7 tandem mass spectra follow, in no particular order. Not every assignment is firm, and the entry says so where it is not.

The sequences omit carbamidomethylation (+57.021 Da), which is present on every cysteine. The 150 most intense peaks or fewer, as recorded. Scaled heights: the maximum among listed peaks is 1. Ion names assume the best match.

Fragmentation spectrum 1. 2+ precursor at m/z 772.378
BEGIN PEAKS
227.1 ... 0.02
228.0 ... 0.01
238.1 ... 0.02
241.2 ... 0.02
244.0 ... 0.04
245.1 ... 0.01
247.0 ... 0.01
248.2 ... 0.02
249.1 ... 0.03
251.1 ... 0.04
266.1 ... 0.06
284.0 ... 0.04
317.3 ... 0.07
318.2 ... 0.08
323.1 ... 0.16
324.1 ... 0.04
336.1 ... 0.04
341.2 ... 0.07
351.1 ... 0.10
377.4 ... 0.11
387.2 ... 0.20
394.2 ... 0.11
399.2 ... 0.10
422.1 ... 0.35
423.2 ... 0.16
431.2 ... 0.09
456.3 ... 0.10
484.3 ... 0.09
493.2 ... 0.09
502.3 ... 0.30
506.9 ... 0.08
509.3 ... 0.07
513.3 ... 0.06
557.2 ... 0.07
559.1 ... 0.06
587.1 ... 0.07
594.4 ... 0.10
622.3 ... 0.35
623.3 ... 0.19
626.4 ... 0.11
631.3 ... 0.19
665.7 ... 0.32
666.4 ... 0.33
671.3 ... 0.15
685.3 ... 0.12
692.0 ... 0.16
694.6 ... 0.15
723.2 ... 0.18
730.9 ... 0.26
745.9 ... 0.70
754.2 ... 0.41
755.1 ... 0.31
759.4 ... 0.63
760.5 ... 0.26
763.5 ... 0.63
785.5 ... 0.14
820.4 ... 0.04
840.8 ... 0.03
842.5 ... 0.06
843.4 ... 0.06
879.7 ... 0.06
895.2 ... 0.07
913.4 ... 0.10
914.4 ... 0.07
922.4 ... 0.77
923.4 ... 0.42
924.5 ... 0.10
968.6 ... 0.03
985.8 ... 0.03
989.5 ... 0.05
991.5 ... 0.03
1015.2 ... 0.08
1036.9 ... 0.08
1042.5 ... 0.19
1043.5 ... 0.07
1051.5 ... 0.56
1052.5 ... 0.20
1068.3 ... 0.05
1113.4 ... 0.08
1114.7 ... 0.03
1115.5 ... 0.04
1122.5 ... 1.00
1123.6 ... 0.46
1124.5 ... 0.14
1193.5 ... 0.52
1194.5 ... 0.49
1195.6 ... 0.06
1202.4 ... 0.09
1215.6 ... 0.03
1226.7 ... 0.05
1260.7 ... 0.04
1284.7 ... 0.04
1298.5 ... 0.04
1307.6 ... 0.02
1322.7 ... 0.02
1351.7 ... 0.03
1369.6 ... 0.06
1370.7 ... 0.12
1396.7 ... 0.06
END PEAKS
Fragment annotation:
- y2+ +E[Methyl]R, 318.2
- y3+ +L, 431.2
- y4+ +A, 502.3
- y5+ +E, 631.3
- y7+ +GA, 759.4
- y8+ +Y, 922.4
- y9+ +E, 1051.5
- y10+ +A, 1122.5
- y11+ +A, 1193.5
- y12++ +H, 665.7
- y13++ +G, 694.6
- b4+, 351.1
- b5+ +A, 422.1
- b6+ +A, 493.2
- b7+ +E, 622.3
- b8+ +Y, 785.5
- b10+ +GA, 913.4
- b11+ +E, 1042.5
- b12+ +A, 1113.4
- b13+ +L, 1226.7
- y4-H2O+, 484.3
- y13-NH3+, 1370.7
- b14-H2O+, 1351.7
- a4+, 323.1
- a5+, 394.2
- parent-H2O++, 763.5
- y7+ M+1, 760.5
- y8+ M+1, 923.4
- b11+ M+1, 1043.5
- y9+ M+1, 1052.5
- y10+ M+1, 1123.6
- y11+ M+1, 1194.5
Best candidate: VGGHAAEYGAEALE[Methyl]R 90%
Bonds covered: 11 of 14
Observed mass: 1542.741 Da

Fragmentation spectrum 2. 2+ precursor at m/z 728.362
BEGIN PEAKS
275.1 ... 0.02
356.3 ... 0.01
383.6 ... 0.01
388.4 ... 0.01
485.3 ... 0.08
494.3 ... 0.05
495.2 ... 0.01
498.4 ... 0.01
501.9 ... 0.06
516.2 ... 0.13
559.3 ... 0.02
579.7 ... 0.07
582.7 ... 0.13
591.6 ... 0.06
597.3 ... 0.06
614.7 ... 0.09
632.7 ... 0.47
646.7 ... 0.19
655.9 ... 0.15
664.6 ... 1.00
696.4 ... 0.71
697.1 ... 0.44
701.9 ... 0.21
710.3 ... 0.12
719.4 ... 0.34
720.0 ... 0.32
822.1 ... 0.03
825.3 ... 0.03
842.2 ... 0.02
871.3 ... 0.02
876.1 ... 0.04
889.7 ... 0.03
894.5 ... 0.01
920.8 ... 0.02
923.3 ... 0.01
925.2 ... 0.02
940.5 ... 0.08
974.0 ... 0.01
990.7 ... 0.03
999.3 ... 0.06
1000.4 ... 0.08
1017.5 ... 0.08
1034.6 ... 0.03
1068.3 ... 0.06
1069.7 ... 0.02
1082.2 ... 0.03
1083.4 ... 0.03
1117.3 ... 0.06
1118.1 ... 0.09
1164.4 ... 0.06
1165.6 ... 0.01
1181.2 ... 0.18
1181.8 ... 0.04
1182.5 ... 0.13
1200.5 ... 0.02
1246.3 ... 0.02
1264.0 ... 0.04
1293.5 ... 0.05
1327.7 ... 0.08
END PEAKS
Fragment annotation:
- y4+, 516.2
- y8+, 1017.5
- y9++ +M[Oxidation], 582.7
- y10+ +Y, 1327.7
- y10++, 664.6
- b6+, 825.3
- b7+ +D, 940.5
- b8+ +Q, 1068.3
- b9+ +L, 1181.2
- y8-H2O+, 999.3
- y8-NH3+, 1000.4
- parent-H2O++, 719.4
Best candidate: KYM[Oxidation]EE[Methyl]NDQLKK 80% / KYM[Oxidation]E[Methyl]ENDQLKK 5%
Observed mass: 1454.709 Da

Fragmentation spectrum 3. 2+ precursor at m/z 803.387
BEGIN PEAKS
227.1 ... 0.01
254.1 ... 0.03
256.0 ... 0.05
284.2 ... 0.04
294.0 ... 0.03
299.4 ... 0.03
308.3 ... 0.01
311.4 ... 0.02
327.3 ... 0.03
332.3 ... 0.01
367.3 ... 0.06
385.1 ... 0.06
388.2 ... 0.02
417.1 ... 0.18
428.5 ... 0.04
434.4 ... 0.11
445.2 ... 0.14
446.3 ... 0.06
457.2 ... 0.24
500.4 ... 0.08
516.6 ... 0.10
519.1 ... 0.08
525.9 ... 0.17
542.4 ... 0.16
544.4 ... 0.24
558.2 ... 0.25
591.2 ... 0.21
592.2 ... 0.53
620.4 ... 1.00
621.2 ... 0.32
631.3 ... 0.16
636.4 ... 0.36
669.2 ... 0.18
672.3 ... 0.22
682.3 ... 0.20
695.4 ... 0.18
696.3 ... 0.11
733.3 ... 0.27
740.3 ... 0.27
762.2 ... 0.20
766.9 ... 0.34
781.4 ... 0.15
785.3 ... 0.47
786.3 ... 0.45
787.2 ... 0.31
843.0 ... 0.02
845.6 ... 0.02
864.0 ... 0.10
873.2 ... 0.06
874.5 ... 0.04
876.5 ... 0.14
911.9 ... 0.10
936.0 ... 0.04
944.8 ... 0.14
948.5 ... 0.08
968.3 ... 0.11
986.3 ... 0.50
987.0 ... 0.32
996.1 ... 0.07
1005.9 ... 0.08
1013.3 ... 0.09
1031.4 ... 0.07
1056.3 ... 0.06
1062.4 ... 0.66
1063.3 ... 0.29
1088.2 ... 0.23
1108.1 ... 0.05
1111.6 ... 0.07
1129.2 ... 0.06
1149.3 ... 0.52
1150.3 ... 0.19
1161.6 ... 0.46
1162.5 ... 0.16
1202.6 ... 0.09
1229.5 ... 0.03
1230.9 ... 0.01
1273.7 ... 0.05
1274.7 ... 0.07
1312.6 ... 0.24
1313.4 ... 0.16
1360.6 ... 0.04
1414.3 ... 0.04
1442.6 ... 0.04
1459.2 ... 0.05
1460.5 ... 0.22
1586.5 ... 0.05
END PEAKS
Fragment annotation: nothing assigned
Best candidate: unknown
Observed mass: 1604.759 Da

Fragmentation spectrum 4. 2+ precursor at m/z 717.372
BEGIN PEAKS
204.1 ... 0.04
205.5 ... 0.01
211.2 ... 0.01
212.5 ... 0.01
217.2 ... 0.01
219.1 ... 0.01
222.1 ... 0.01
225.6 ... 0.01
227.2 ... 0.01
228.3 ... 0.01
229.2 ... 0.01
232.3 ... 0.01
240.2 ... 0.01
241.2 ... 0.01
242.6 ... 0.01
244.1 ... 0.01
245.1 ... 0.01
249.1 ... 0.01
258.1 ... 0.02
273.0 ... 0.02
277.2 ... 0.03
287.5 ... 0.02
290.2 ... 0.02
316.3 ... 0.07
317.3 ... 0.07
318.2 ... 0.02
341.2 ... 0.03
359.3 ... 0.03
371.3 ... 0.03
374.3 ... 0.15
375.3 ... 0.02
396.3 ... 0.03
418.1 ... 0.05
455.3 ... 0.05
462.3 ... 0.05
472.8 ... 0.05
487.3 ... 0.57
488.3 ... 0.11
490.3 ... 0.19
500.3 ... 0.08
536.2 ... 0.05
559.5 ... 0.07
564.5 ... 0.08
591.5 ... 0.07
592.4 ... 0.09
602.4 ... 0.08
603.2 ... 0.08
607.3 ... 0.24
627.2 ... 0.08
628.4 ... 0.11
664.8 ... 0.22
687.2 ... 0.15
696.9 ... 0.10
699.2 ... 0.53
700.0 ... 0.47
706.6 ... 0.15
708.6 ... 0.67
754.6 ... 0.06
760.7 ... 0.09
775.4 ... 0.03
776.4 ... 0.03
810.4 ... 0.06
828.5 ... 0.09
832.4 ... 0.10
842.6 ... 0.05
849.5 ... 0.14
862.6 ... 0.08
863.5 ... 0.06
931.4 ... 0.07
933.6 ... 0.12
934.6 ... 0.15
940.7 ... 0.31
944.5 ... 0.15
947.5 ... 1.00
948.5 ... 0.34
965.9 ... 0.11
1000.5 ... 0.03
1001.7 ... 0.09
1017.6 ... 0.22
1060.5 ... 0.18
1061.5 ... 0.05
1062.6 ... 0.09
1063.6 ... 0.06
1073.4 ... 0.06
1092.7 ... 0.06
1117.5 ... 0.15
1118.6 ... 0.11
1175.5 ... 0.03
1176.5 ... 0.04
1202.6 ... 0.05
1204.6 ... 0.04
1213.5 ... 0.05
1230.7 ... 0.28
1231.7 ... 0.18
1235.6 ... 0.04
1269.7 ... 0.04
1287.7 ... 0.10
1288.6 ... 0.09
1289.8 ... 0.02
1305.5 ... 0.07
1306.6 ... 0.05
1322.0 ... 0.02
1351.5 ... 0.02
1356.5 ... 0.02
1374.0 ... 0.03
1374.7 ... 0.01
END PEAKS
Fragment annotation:
- y2+ +GK, 204.1
- y3+ +L, 317.3
- y4+ +G, 374.3
- y5+ +L, 487.3
- y6+ +D, 602.4
- y10+, 944.5
- y10++, 472.8
- y13+ +YGA, 1235.6
- b4+, 490.3
- b8+, 832.4
- b9+ +D, 947.5
- b10+ +L, 1060.5
- b11+ +G, 1117.5
- b12+ +L, 1230.7
- b13+ +G, 1287.7
- b13-H2O+, 1269.7
- a4+, 462.3
- parent-H2O++, 708.6
- y4+ M+1, 375.3
- y5+ M+1, 488.3
- b9+ M+1, 948.5
- b10+ M+1, 1061.5
- b11+ M+1, 1118.6
- b12+ M+1, 1231.7
- b13+ M+1, 1288.6
Best candidate: [Acetyl]-RYGAPSSADLGLGK 80%
Observed mass: 1432.729 Da

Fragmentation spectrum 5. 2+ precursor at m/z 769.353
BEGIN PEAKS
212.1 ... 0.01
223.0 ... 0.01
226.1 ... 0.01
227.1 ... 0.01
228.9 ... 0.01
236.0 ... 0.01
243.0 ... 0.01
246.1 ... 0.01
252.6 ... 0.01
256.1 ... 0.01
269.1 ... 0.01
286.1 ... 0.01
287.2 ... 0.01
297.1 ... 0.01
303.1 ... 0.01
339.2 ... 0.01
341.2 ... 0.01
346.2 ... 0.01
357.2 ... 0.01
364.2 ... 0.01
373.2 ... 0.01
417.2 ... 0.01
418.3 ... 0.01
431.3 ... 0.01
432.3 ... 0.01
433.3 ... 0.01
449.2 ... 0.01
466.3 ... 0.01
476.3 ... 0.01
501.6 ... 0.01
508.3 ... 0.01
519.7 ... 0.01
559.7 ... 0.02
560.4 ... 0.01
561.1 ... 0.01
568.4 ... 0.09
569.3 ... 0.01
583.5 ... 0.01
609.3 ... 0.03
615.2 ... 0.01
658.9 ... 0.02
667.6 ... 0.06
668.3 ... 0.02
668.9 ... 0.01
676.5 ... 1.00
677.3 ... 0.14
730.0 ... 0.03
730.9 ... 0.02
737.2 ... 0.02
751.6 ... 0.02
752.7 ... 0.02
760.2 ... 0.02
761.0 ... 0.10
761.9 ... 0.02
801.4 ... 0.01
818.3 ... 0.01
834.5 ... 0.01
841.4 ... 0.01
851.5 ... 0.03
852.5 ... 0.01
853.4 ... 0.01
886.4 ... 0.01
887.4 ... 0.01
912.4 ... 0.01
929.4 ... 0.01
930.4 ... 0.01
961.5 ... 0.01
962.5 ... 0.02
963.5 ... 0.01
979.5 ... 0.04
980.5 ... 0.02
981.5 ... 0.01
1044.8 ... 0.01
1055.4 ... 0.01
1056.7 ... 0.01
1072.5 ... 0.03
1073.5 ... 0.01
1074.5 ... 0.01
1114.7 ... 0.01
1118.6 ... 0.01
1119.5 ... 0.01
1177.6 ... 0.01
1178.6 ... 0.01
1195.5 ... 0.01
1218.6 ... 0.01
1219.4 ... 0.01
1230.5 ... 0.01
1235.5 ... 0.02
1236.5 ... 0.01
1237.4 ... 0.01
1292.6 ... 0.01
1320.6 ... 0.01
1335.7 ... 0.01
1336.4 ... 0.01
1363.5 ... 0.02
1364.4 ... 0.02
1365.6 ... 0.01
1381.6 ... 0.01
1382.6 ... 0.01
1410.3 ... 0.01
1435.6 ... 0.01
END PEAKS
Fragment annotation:
- y4+, 609.3
- y6+ +NQ, 851.5
- y7+ +Q, 979.5
- y8++ +R, 568.4
- y10++ +SE, 676.5
- b9+, 1072.5
- b11+ +YQ, 1363.5
- parent-H2O++, 760.2
- y6+ M+1, 852.5
- y7+ M+1, 980.5
- b9+ M+1, 1073.5
- b11+ M+1, 1364.4
Best candidate: ADSERQNQE[Methyl]YQR 90%
Bonds covered: 7 of 11
Observed mass: 1536.691 Da

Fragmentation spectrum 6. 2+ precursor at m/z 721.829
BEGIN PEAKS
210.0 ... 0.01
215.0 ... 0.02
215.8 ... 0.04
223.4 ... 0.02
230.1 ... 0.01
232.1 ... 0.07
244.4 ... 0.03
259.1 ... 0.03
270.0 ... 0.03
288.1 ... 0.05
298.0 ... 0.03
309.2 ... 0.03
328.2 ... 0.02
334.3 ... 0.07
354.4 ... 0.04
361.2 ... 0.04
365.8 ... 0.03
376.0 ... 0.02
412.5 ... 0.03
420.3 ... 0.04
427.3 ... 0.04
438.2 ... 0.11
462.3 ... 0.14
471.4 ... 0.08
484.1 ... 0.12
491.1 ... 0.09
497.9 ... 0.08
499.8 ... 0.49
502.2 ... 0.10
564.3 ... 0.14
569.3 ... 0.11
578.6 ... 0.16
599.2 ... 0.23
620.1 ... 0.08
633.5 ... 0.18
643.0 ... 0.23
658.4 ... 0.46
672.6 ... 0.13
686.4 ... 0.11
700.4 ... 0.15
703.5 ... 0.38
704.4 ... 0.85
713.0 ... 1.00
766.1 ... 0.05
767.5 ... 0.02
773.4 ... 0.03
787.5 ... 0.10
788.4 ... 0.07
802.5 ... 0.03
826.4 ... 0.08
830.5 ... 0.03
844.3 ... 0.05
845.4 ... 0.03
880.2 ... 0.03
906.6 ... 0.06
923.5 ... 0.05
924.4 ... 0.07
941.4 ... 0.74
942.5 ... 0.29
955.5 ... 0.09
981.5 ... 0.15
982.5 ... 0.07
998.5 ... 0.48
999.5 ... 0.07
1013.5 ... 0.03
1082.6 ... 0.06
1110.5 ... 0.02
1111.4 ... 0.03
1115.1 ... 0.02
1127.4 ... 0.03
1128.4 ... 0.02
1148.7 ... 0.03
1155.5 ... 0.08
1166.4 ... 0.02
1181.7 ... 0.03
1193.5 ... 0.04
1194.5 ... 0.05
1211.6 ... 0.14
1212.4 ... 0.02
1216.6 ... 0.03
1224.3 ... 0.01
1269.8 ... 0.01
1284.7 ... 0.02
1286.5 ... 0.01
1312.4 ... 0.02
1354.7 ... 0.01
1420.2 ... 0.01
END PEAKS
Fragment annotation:
- y2+ +GR, 232.1
- y3+ +E, 361.2
- y4+ +T, 462.3
- y6+ +SH, 686.4
- y7+ +T, 787.5
- y9+ +PG, 941.4
- y9++, 471.4
- y10+ +G, 998.5
- y10++, 499.8
- y12+ +E[Methyl]E[Methyl], 1284.7
- y12++, 643.0
- b5+, 502.2
- b10+, 981.5
- b11+ +T, 1082.6
- b12+ +E, 1211.6
- y9-H2O+, 923.5
- y9-NH3+, 924.4
- b4-H2O+, 427.3
- b5-H2O+, 484.1
- b12-H2O+, 1193.5
- b6+ or y5+, 599.2
- parent-H2O++, 713.0
- y9+ M+1, 942.5
- b10+ M+1, 982.5
- y10+ M+1, 999.5
- b12+ M+1, 1212.4
Best candidate: GTE[Methyl]E[Methyl]GPGTSHTEGR 85%
Bonds covered: 8 of 13
Observed mass: 1441.643 Da

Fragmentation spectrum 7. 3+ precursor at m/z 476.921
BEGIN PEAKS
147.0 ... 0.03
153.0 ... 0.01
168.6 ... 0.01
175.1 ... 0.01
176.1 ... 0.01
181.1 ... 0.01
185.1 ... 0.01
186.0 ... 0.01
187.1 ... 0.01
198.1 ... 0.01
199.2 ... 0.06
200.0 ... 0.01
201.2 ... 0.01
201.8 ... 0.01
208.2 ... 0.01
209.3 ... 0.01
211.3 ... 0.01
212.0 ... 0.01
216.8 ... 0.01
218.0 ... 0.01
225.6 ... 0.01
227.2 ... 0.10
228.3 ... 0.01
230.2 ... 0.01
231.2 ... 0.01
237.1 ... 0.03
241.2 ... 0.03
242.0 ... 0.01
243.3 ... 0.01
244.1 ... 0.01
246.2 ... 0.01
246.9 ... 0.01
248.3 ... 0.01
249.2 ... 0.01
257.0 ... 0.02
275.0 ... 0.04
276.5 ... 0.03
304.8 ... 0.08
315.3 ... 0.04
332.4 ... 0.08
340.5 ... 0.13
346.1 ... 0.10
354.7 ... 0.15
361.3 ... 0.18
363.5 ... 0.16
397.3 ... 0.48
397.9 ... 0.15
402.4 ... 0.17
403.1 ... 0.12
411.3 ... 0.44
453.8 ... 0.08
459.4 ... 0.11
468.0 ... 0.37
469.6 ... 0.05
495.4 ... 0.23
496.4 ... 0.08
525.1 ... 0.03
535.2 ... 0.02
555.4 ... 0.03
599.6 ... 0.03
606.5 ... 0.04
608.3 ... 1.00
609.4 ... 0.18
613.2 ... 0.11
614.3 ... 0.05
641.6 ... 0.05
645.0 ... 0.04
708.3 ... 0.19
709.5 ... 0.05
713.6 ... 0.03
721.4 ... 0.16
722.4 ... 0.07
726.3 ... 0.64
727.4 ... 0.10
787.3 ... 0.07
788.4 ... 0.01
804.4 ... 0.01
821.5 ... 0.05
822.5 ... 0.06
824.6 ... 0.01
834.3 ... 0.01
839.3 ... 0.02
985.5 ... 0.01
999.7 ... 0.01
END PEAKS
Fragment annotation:
- y1+ +K, 147.0
- y4+ +NYA, 495.4
- y5+ +L, 608.3
- y5++, 304.8
- y6+ +L, 721.4
- y6++, 361.3
- b6+, 708.3
- b6++, 354.7
- b7+ +L, 821.5
- b7++, 411.3
- b8++ +L, 468.0
- b9++ +N, 525.1
- b10++ +Y, 606.5
- b7-H2O++, 402.4
- b6-H2O++ or b6-NH3++, 346.1
- y4+ M+1, 496.4
- y5+ M+1, 609.4
- b6+ M+1, 709.5
- y6+ M+1, 722.4
Best candidate: AE[Methyl]HDQLLLNYAK 70% / AEHD[Methyl]QLLLNYAK 10%
Observed mass: 1427.741 Da

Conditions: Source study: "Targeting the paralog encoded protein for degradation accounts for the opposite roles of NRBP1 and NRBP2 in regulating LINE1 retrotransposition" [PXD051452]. Sample organism: Homo sapiens. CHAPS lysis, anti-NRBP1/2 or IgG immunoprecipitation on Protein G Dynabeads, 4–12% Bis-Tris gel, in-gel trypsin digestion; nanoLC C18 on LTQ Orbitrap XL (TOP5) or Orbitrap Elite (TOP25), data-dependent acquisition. Protease: trypsin. Fragment m/z values are accurate only to about 0.5.